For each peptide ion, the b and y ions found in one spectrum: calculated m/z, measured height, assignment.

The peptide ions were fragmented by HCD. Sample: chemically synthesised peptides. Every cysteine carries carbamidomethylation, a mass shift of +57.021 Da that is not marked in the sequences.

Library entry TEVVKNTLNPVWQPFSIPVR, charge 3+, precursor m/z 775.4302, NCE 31
175.12 0.035 <y1>
231.10 0.198 <b2>
274.19 0.004 <y2>
330.17 0.125 <b3>
371.24 0.159 <y3>
386.71 0.005 <b7++>
408.24 0.133 <y7++>
429.23 0.051 <b4>
443.26 0.006 <b8++>
484.32 0.034 <y4>
500.28 0.121 <b9++>
548.80 0.130 <b10++>
557.33 0.010 <b5>
565.31 0.011 <y9++>
571.36 0.096 <y5>
598.34 0.015 <b11++>
663.37 0.032 <y11++>
671.37 0.028 <b6>
691.38 0.054 <b12++>
718.42 0.075 <y6>
755.41 0.020 <b13++>
772.42 0.035 <b7>
815.48 1.000 <y7>
884.48 0.005 <y15++>
885.50 0.056 <b8>
943.54 0.218 <y8>
948.53 0.011 <y16++>
998.06 0.005 <y17++>
999.55 0.279 <b9>
1096.60 0.006 <b10>
1129.62 0.402 <y9>
1195.67 0.106 <b11>
1228.68 0.014 <y10>
1325.74 0.035 <y11>
1381.75 0.013 <b12>
1439.78 0.005 <y12>
1509.81 0.015 <b13>

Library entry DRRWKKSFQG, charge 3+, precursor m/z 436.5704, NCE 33
204.10 0.173 <y2>
214.62 0.225 <b3++>
371.71 0.212 <b5++>
428.24 0.072 <b3>
435.76 0.491 <b6++>
479.27 0.216 <b7++>
552.81 1.000 <b8++>

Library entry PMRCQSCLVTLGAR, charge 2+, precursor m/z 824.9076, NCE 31
175.12 1.000 <y1>
229.10 0.226 <b2>
303.18 0.272 <y3>
385.20 0.227 <b3>
517.31 0.288 <y5>
566.76 0.141 <b9++>
617.28 0.188 <b10++>
702.33 0.307 <b12++>
710.86 0.146 <y12++>
729.46 0.123 <y7>
776.38 0.207 <y13++>
976.52 0.451 <y9>
1033.44 0.133 <b8>
1104.58 0.191 <y10>
1132.51 0.248 <b9>
1264.61 0.446 <y11>
1403.66 0.247 <b12>
1474.70 0.308 <b13>

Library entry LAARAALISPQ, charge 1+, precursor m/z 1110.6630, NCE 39
147.08 0.227 <y1>
185.13 0.632 <b2>
244.13 1.000 <y2>
256.17 0.696 <b3>
331.16 0.317 <y3>
412.27 0.750 <b4>
483.30 0.186 <b5>
554.34 0.323 <b6>
667.42 0.442 <b7>
780.51 0.204 <b8>
855.50 0.068 <y8>
867.54 0.175 <b9>
926.54 0.050 <y9>
964.59 0.089 <b10>

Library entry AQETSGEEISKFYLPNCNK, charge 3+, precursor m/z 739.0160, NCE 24
147.11 0.015 <y1>
200.10 0.437 <b2>
261.16 0.018 <y2>
316.64 0.031 <y5++>
329.15 0.106 <b3>
373.19 0.006 <y6++>
421.19 0.009 <y3>
430.19 0.025 <b4>
517.23 0.014 <b5>
574.25 0.006 <b6>
580.78 0.007 <b11++>
592.30 0.019 <y9++>
632.28 0.309 <y5>
635.82 0.032 <y10++>
654.31 0.010 <b12++>
692.36 0.016 <y11++>
735.84 0.015 <b13++>
745.37 0.089 <y6>
756.88 0.021 <y12++>
792.38 0.013 <b14++>
821.40 0.023 <y13++>
832.33 0.008 <b8>
849.91 0.133 <y14++>
893.43 0.183 <y15++>
908.43 0.057 <y7>
943.95 0.441 <y16++>
945.42 0.013 <b9>
1008.47 1.000 <y17++>
1055.50 0.063 <y8>
1160.54 0.012 <b11>
1183.59 0.007 <y9>
1270.62 0.017 <y10>
1307.61 0.010 <b12>
1583.76 0.008 <b14>

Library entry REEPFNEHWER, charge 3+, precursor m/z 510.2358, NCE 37
175.12 0.364 <y1>
256.63 0.006 <b4++>
286.15 0.181 <b2>
304.16 0.195 <y2>
314.15 0.251 <y4++>
378.67 0.014 <y5++>
415.19 1.000 <b3>
435.70 0.026 <y6++>
451.70 0.005 <b7++>
490.24 0.789 <y3>
509.23 0.006 <y7++>
512.25 0.274 <b4>
520.23 0.045 <b8++>
557.76 0.026 <y8++>
613.27 0.007 <b9++>
627.30 0.438 <y4>
659.31 0.297 <b5>
677.79 0.014 <b10++>
686.80 0.005 <y10++>
756.34 0.215 <y5>
773.36 0.254 <b6>
870.39 0.178 <y6>
902.40 0.207 <b7>
1017.45 0.038 <y7>
1039.46 0.020 <b8>
1114.51 0.023 <y8>

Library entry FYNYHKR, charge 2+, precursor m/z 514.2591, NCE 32
175.12 0.239 <y1>
302.17 0.038 <y4++>
303.21 0.143 <y2>
311.14 0.156 <b2>
359.19 0.194 <y5++>
425.18 0.100 <b3>
440.27 0.277 <y3>
440.72 0.331 <y6++>
588.25 0.015 <b4>
603.34 0.340 <y4>
717.38 1.000 <y5>
725.30 0.028 <b5>
853.40 0.041 <b6>
880.44 0.239 <y6>

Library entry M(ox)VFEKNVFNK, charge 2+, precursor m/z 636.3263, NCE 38
147.11 0.624 <y1>
247.11 0.586 <b2>
261.16 1.000 <y2>
394.18 0.602 <b3>
408.22 0.737 <y3>
507.29 0.319 <y4>
513.27 0.179 <y8++>
523.22 0.120 <b4>
621.34 0.444 <y5>
651.32 0.091 <b5>
749.43 0.385 <y6>
765.36 0.402 <b6>
864.43 0.166 <b7>
878.47 0.341 <y7>
1025.54 0.570 <y8>
1124.61 0.051 <y9>

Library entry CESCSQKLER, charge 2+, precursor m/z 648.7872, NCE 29
175.12 0.342 <y1>
290.08 0.524 <b2>
304.16 0.140 <y2>
377.11 0.169 <b3>
417.25 0.167 <y3>
504.25 0.667 <y8++>
760.43 0.317 <y6>
920.46 0.155 <y7>
1007.49 1.000 <y8>

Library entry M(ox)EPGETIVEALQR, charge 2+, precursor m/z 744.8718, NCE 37
175.12 0.273 <y1>
277.09 0.220 <b2>
303.18 0.109 <y2>
358.21 0.013 <y6++>
374.14 0.047 <b3>
416.26 0.117 <y3>
431.16 0.023 <b4>
487.30 0.518 <y4>
560.20 0.012 <b5>
606.83 0.097 <y11++>
616.34 0.534 <y5>
715.41 0.919 <y6>
774.33 0.007 <b7>
828.49 0.406 <y7>
929.54 0.613 <y8>
1058.58 0.173 <y9>
1115.61 0.470 <y10>
1212.66 1.000 <y11>
1341.70 0.017 <y12>

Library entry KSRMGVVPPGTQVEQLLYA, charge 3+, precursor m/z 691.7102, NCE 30
253.12 0.621 <y2>
366.20 0.028 <y3>
379.72 0.082 <b7++>
428.25 0.026 <b8++>
619.84 0.193 <b12++>
659.37 0.054 <b6>
669.37 0.184 <b13++>
733.89 0.226 <b14++>
758.43 0.201 <b7>
797.92 0.757 <b15++>
854.46 0.919 <b16++>
911.01 1.000 <b17++>
992.54 0.026 <b18++>

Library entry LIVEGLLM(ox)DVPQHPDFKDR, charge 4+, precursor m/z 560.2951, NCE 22
175.12 0.019 <y1>
227.18 0.258 <b2>
283.16 0.034 <y4++>
290.15 0.003 <y2>
326.24 0.048 <b3>
380.52 0.056 <y9+++>
389.20 0.017 <y6++>
413.55 0.018 <y10+++>
418.24 0.003 <y3>
451.89 0.005 <y11+++>
455.29 0.033 <b4>
457.73 0.024 <y7++>
500.90 0.106 <y12+++>
512.31 0.064 <b5>
521.76 0.008 <y8++>
538.60 0.126 <y13+++>
565.31 0.009 <y4>
570.28 1.000 <y9++>
576.29 0.017 <y14+++>
595.30 0.090 <y15+++>
619.82 0.103 <y10++>
625.39 0.155 <b6>
638.31 0.117 <y16+++>
650.34 0.069 <b17+++>
671.34 0.687 <y17+++>
677.33 0.359 <y11++>
709.03 0.028 <y18+++>
738.48 0.079 <b7>
750.85 0.252 <y12++>
777.39 0.041 <y6>
807.39 0.093 <y13++>
837.43 0.004 <b15++>
863.93 0.009 <y14++>
885.51 0.014 <b8>
892.44 0.093 <y15++>
914.45 0.012 <y7>
956.96 0.017 <y16++>
1000.54 0.084 <b9>
1099.61 0.008 <b10>
1139.56 0.005 <y9>

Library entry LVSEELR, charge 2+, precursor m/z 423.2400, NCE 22
175.12 0.010 <y1>
213.16 0.368 <b2>
288.20 0.031 <y2>
300.19 0.017 <b3>
317.16 0.025 <y5++>
366.70 0.019 <y6++>
417.25 0.030 <y3>
429.23 0.002 <b4>
546.29 0.037 <y4>
558.28 0.002 <b5>
633.32 1.000 <y5>
671.36 0.001 <b6>
732.39 0.072 <y6>